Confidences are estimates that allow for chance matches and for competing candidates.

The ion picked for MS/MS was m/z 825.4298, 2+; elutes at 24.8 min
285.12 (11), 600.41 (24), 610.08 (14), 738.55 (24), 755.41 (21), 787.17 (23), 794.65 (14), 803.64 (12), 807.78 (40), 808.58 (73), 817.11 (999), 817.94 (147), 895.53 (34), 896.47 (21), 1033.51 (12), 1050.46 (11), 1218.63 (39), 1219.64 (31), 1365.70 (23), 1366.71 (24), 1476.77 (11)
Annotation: 600.41: y5+, 1218.63: y11+, 1365.70: y12+, 755.41: b6+, 1050.46: b9+, 1033.51: b9-NH3+, 1219.64: y11+ M+1, 1366.71: y12+ M+1
Possible sequences: {"QRFPPETGHPSLQR": 0.90}
PTMs: none | Elemental formula: C72H112N24O21 | Precursor error: +1.0 ppm | Bond coverage: 4 of 13 | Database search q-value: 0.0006 | From protein: Isthmin-1 (Ism1, A2ATD1) | Position in protein: 74-87

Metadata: organism=Mus musculus. Recorded for this sample: material: purified recombinant protein (ISM1-His); genotype: recombinant His-tagged Ism1; method: LC-MS, 6220 time-of-flight. Digestion: trypsin. Fragmented using CID. MS2 resolution: low (0.5 m/z tolerance).